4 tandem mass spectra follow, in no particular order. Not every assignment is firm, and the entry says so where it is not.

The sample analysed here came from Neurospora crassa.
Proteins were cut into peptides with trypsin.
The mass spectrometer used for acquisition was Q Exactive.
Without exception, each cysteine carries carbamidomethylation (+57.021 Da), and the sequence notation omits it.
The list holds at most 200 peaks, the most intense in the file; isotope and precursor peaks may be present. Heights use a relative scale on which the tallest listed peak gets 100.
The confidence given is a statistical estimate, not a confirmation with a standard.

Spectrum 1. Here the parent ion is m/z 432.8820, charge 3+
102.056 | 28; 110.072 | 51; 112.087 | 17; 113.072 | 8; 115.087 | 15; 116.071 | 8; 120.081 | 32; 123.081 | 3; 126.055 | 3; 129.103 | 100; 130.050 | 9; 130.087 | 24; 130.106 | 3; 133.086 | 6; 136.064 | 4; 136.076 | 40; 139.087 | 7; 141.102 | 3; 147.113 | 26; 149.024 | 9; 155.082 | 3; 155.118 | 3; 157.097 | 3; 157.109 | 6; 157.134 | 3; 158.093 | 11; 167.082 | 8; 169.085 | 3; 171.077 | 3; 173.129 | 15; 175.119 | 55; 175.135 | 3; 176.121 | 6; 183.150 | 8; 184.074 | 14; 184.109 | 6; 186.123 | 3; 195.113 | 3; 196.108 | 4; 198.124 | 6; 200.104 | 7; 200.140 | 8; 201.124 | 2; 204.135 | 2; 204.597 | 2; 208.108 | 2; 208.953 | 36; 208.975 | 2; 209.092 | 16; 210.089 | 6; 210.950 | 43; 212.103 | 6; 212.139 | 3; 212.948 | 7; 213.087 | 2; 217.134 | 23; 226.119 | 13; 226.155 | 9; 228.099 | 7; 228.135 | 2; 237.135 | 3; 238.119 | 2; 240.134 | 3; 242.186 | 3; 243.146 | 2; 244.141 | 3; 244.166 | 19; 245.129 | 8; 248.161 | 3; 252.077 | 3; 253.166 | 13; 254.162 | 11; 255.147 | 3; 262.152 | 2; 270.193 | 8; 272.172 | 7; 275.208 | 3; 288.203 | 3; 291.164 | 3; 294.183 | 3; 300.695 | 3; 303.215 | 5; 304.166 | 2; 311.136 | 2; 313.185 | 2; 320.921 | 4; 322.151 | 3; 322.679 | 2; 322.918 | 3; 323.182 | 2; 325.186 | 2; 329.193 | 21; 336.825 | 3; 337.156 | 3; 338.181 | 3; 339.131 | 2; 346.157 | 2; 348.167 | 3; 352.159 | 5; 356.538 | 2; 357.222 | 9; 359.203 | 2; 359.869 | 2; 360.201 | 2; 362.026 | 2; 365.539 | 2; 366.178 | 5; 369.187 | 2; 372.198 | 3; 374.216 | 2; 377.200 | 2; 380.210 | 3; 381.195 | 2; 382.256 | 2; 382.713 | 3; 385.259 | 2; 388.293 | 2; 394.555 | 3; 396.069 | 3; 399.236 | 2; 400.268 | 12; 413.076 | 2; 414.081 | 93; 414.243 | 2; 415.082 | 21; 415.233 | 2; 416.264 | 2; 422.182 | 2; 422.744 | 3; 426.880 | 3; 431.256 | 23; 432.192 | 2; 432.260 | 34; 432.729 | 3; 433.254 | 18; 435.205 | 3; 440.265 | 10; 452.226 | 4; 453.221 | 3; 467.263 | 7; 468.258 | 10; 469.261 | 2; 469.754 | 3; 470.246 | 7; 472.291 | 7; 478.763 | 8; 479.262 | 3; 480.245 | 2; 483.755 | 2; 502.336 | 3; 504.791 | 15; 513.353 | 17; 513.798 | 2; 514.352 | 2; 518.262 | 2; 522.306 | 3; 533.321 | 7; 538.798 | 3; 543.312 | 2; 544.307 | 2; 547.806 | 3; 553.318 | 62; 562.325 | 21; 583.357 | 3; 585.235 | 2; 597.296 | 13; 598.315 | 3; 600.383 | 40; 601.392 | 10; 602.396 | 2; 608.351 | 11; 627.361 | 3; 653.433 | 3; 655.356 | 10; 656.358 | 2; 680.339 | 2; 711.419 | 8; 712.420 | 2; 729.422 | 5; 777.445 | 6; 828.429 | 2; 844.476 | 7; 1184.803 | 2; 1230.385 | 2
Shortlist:
- NKGS(+79.97)TESLRPK - 0.75
- NKGST(+79.97)ESLRPK - 0.25
The fragments leave the site open.
Source protein: Uncharacterized protein (NCU07003, Q7SAE8)
Species: Neurospora crassa
Peak identities, assuming the first: y1-H2O = 129.103 | y5 = 600.383 | imm E = 102.056 | y1 = 147.113 | y1-NH3 = 130.087 | y2 = 244.166 | imm R-NH3 = 112.087 | y4 = 513.353 | b2-NH3 = 226.119 | y3 = 400.268 | y5+i = 601.392 | y2-H2O = 226.155 | y6-H2O = 711.419 | y9-H3PO4(2+) = 478.763 | b2-H2O(2+) = 113.072 | a3 = 272.172 | y6 = 729.422 | y5(2+) = 300.695 | y5-NH3 = 583.357 | parent-H2O(3+) = 426.880 | y1-H2O+i = 130.106 | y9-H3PO4(2+)+i = 479.262 | b4-H3PO4 = 369.187 | y5+2i = 602.396 | y6-H2O+i = 712.420 | b2 = 243.146 | y3-H2O = 382.256 | y4+i = 514.352

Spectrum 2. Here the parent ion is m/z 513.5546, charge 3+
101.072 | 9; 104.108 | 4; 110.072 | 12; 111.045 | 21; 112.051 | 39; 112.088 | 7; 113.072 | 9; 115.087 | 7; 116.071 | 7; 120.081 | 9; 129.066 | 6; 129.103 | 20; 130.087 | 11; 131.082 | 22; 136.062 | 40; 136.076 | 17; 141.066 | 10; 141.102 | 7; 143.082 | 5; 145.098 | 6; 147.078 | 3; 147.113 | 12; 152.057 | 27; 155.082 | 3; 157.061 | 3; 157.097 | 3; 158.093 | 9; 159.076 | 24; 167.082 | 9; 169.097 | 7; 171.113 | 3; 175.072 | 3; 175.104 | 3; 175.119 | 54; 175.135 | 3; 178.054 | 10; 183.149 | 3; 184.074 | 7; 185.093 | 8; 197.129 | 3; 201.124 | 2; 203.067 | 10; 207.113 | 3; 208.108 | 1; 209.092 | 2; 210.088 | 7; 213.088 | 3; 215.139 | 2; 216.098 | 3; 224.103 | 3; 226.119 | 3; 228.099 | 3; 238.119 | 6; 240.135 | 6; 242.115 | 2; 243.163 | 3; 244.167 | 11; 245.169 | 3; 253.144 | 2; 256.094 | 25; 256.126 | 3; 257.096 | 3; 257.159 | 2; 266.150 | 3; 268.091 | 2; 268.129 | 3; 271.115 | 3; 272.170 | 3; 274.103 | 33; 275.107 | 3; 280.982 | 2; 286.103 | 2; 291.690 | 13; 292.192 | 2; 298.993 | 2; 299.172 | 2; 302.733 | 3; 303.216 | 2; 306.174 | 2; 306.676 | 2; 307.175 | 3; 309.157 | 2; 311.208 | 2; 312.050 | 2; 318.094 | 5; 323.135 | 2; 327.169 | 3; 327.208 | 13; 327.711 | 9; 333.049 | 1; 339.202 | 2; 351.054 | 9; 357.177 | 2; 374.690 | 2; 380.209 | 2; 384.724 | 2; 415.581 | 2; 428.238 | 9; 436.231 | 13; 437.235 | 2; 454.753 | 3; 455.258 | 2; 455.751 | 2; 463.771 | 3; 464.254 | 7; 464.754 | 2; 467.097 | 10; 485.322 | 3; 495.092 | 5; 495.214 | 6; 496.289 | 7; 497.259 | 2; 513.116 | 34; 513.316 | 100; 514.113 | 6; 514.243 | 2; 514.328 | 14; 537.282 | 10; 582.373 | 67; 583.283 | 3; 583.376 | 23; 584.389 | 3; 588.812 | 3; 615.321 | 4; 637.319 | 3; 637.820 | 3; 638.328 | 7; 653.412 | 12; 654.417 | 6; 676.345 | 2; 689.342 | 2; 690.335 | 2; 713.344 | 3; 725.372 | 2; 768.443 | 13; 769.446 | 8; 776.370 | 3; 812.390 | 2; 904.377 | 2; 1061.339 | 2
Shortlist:
- ASSVSS(+79.97)QSSTTGGFR - 0.40
- ASSVS(+79.97)SQSSTTGGFR - 0.35
- ASS(+79.97)VSSQSSTTGGFR - 0.10
- ASSVSSQS(+79.97)STTGGFR - 0.05
The fragments leave the site open.
Source protein: Uncharacterized protein (NCU02080, Q7SEY4)
Species: Neurospora crassa
Peak identities, assuming the first: y1 = 175.119 | b2 = 159.076 | a2 = 131.082 | y4 = 436.231 | y5 = 537.282 | b2-H2O = 141.066 | imm Q = 101.072 | y1-NH3 = 158.093 | imm F = 120.081 | imm R-NH3 = 112.088 | y6 = 638.328 | b4-H2O = 327.169 | b3-H2O = 228.099 | y8 = 812.390 | y4+i = 437.235

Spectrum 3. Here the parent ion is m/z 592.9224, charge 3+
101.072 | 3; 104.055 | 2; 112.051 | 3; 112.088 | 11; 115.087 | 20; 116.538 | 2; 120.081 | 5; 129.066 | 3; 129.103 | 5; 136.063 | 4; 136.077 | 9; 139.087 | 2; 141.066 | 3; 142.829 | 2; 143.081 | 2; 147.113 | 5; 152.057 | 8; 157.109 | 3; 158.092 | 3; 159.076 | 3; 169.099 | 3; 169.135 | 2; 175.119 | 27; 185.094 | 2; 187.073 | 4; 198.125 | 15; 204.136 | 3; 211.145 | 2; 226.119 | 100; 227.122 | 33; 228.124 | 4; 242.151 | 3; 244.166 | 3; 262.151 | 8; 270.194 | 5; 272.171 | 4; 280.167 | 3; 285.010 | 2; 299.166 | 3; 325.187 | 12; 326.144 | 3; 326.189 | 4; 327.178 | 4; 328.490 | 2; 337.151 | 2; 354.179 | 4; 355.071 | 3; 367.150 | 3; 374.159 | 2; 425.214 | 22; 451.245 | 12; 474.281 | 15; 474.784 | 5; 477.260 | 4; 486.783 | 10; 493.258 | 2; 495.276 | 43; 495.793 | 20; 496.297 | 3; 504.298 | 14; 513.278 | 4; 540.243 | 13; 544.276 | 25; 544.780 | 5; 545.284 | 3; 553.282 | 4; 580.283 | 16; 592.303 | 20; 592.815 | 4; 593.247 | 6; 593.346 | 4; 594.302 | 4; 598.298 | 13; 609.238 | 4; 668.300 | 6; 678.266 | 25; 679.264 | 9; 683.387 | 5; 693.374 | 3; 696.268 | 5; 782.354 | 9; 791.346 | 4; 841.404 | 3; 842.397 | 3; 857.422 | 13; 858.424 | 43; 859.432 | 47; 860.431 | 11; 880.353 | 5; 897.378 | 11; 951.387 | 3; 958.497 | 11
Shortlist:
- RLS(+79.97)DGSIADNQDYSR - 0.98
Theoretical neutral mass: 1775.7476 Da
Matched intensity: 23%
Cleavages seen: 10 of 14
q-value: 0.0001
Source protein: WSC-1 (wsc-1, V5IKT6)
Species: Neurospora crassa
Peak identities: y1 = 175.119 | b6-H2O = 678.266 | y3 = 425.214 | b6-H3PO4 = 598.298 | y4 = 540.243 | y7 = 897.378 | imm R-NH3 = 112.088 | y6 = 782.354 | imm Y = 136.077 | b6-H2O+i = 679.264 | y2 = 262.151 | y5 = 668.300 | b2 = 270.194 | y7-NH3 = 880.353 | b6 = 696.268 | b7-H2O = 791.346 | b5 = 609.238 | imm Q = 101.072 | y1-NH3 = 158.092 | y8-NH3 = 951.387 | y1-H2O = 157.109 | y5-NH3(2+) = 326.144

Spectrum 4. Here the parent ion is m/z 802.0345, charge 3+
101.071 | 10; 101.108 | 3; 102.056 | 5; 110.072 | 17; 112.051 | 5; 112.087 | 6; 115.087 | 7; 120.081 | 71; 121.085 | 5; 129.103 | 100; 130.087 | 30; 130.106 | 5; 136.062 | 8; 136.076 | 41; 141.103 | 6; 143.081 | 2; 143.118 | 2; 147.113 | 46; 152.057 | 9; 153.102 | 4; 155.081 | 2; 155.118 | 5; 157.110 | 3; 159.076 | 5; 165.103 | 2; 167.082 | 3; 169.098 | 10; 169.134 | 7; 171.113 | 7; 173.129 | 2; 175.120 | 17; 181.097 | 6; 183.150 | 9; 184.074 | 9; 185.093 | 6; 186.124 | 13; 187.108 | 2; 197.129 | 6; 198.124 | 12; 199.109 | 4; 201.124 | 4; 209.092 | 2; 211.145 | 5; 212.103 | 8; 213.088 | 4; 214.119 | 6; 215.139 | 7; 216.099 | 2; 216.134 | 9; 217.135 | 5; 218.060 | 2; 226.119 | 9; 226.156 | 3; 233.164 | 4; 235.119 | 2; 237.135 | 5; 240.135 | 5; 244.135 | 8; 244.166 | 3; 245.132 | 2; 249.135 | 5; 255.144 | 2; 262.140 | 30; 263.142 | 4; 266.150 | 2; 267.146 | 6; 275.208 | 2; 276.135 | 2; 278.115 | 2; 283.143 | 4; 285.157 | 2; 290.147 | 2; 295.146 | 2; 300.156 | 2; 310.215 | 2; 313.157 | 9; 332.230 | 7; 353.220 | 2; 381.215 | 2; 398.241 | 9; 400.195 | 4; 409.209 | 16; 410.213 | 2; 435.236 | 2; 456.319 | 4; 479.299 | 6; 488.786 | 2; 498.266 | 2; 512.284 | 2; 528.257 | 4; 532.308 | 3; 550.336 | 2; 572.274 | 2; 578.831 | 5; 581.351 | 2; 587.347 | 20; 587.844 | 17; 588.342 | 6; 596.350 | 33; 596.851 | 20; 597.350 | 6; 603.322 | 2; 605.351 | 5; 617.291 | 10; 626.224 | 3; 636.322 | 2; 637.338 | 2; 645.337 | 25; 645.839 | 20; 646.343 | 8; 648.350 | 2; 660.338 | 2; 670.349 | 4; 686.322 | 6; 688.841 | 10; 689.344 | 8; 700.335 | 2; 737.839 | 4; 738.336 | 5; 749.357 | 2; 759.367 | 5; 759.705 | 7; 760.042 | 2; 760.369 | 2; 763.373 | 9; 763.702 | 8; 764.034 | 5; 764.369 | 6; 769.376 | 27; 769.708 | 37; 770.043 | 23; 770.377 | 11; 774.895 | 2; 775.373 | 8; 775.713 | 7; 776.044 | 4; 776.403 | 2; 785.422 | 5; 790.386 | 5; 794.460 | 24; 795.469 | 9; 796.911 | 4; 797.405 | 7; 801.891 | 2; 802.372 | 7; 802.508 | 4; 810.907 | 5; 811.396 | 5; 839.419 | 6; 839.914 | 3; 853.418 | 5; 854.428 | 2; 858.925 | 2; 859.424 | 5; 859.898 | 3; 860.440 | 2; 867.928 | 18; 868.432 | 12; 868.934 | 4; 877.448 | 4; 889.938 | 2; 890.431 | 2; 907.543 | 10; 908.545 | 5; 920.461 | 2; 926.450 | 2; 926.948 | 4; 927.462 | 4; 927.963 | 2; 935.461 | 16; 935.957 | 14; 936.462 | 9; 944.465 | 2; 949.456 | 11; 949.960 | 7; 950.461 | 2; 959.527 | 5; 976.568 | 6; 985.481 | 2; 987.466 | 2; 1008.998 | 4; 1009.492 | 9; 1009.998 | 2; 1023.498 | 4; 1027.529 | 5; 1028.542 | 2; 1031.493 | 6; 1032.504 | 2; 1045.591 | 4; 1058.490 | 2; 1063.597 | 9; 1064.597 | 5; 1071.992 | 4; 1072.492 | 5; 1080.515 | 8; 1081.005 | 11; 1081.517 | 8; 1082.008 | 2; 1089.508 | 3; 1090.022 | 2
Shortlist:
- RSS(+79.97)SQPNRPQQAGPFGGYFDK - 0.35
- RS(+79.97)SSQPNRPQQAGPFGGYFDK - 0.30
- RSSS(+79.97)QPNRPQQAGPFGGYFDK - 0.30
The fragments leave the site open.
Source protein: GDP-mannose transporter (vrg-4, Q7SBC5)
Species: Neurospora crassa
Peak identities, assuming the first: y1-H2O = 129.103 | imm F = 120.081 | y1 = 147.113 | imm Y = 136.076 | parent-H3PO4(3+)+i = 769.708 | y2 = 262.140 | y1-NH3 = 130.087 | parent-H3PO4(3+) = 769.376 | parent-H3PO4(3+)+2i = 770.043 | b17-H3PO4(2+) = 867.928 | y3 = 409.209 | b17-H3PO4(2+)+i = 868.432 | parent-H3PO4(3+)+3i = 770.377 | b18-H3PO4(2+) = 949.456 | imm Q = 101.071 | b13-H3PO4(2+) = 688.841 | internal AGP = 226.119 | b3-H3PO4 = 313.157 | b20-H3PO4(2+) = 1080.515 | y2-H2O = 244.135 | y14-H2O(2+) = 775.373 | b13-H3PO4(2+)+i = 689.344 | b18-H3PO4(2+)+i = 949.960 | imm R-NH3 = 112.087 | b16-H3PO4(2+) = 839.419 | y6 = 686.322 | b19(2+)+i = 1072.492 | b15-H3PO4(2+) = 810.907 | imm F+i = 121.085 | y1-H2O+i = 130.106 | b13(2+)+i = 738.336 | y2+i = 263.142 | b4-H3PO4 = 400.195 | b5-H3PO4 = 528.257 | b13(2+) = 737.839 | b19(2+) = 1071.992 | b17-H3PO4(2+)+2i = 868.934 | b15(2+) = 859.898 | b5 = 626.224 | imm K = 101.108 | b16-H3PO4(2+)+i = 839.914 | internal GGY = 278.115 | b18-H3PO4(2+)+2i = 950.461 | y16(2+) = 889.938 | y3+i = 410.213 | y9 = 987.466 | b12-H3PO4(2+) = 660.338 | y10 = 1058.490 | y4 = 572.274